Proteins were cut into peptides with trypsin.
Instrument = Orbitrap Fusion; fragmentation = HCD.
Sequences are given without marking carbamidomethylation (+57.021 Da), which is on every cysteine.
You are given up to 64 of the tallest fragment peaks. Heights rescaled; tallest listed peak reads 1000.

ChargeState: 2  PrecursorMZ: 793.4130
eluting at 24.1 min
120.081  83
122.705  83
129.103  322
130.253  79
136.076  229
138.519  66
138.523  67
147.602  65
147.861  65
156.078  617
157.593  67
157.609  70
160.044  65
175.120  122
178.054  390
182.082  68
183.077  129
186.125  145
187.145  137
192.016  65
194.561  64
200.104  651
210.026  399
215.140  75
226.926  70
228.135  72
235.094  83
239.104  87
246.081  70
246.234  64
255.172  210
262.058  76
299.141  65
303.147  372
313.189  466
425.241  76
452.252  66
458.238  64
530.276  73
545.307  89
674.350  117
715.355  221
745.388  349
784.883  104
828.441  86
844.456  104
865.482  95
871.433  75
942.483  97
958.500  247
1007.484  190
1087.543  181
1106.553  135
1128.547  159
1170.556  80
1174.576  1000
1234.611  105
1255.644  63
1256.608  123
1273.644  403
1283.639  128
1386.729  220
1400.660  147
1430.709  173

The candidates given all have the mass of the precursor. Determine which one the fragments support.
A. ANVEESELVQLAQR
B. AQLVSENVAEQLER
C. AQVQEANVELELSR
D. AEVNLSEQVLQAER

B - AQLVSENVAEQLER.

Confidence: 99%
Peak assignments: 1174.576 is y10, 200.104 is b2, 313.189 is b3, 1273.644 is y11, 745.388 is y6, 958.500 is y8, 1386.729 is y12, 1087.543 is y9, 183.077 is b2-NH3, 1256.608 is y11-NH3, 175.120 is y1, 674.350 is y5, 844.456 is y7, 545.307 is y4, 1255.644 is y11-H2O